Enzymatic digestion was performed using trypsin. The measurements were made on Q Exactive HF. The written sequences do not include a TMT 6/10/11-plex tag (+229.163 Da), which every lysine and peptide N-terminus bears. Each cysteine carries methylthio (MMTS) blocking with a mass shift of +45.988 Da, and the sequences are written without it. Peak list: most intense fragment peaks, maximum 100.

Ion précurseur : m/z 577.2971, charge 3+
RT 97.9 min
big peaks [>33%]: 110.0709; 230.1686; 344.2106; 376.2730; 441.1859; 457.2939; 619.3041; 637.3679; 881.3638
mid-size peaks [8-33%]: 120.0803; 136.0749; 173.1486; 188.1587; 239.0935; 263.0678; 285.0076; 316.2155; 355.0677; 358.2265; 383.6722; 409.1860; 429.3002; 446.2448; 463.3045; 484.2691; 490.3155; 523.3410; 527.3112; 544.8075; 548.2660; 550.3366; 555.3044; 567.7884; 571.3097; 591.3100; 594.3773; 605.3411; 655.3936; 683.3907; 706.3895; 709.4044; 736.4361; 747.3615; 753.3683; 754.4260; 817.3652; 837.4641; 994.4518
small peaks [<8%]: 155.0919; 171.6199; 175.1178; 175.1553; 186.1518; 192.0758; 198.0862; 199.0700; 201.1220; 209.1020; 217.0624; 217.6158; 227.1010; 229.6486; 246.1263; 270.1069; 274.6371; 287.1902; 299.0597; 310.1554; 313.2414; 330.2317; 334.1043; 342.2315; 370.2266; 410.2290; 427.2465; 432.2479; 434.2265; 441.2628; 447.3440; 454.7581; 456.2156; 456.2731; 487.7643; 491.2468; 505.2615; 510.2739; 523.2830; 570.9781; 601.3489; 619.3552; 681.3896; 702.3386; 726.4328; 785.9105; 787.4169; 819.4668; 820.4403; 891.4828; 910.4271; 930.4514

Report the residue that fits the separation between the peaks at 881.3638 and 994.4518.
With a residue mass of 113.0841, leucine or isoleucine (L/I) matches the gap of 113.0880.

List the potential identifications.
1) GM(+15.99)GGAM(+15.99)DLVSSSK - 0.99

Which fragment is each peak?
230.17 whole tag; 287.19 b1; 334.10 AM(+15.99)D internal; 370.23 b2-CH4SO; 376.27 y1; 427.25 b3-CH4SO; 434.23 b2; 463.30 y2; 484.27 b4-CH4SO; 491.25 b3; 548.27 b4; 550.34 y3; 555.30 b5-CH4SO; 591.31 a5; 619.30 b5; 619.36 y4-H2O; 637.37 y4; 702.34 b6-CH4SO; 736.44 y5; 817.37 b7-CH4SO; 881.36 b7; 930.45 b8-CH4SO; 994.45 b8
Probable second peptide in the scan: NIPEAHQDAFK [z=3] - 457.29 b2; 523.34 y2; 594.38 y3; 683.39 b4; 709.40 y4; 754.43 b5; 837.46 y5; 891.48 b6